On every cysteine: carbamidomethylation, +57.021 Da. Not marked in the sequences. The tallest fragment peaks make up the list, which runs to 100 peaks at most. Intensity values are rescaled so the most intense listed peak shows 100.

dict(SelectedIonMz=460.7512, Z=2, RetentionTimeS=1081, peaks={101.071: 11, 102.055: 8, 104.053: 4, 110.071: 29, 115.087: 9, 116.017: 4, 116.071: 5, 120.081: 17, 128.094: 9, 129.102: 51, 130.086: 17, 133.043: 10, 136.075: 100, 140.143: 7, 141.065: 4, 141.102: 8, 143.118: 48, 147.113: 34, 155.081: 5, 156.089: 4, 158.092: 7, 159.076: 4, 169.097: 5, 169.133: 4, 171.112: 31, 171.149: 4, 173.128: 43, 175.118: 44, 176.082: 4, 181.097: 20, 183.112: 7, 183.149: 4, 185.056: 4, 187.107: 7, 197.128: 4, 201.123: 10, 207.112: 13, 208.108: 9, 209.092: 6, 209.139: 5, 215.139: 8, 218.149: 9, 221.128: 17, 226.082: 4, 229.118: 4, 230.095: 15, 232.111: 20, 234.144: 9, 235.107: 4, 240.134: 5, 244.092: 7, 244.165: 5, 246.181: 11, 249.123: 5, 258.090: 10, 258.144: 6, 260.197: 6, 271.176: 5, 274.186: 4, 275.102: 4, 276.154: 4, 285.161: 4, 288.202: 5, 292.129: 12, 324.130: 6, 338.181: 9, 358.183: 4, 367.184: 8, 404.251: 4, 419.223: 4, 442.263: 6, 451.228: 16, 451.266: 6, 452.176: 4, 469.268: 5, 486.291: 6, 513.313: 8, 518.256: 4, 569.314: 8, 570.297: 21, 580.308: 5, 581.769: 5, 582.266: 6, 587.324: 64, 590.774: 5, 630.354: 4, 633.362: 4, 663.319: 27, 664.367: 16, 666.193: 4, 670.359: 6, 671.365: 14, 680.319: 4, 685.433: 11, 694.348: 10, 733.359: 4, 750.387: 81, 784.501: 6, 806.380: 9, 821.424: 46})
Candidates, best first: {"VAYQGNIR": "possible", "VAYQGNLR": "possible"}
Measured neutral mass: 919.488 Da
Assignments for the leading candidate: {"y1": 175.118, "y2": 288.202, "y5": 587.324, "y6": 750.387, "y7": 821.424, "b2": 171.112, "y1-NH3": 158.092, "y2-NH3": 271.176, "y5-NH3": 570.297, "y6-NH3": 733.359, "y6-NH3 2+": 367.184, "a2": 143.118, "immonium Q": 101.071, "immonium Y": 136.075}

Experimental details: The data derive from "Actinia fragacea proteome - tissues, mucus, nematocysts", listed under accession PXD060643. The sample comes from Actinia fragacea. Sample details: material: nematocysts; extract: SDT buffer protein extract, trypsin digest. Protease: trypsin. Measurements were performed with Q Exactive HF as the instrument.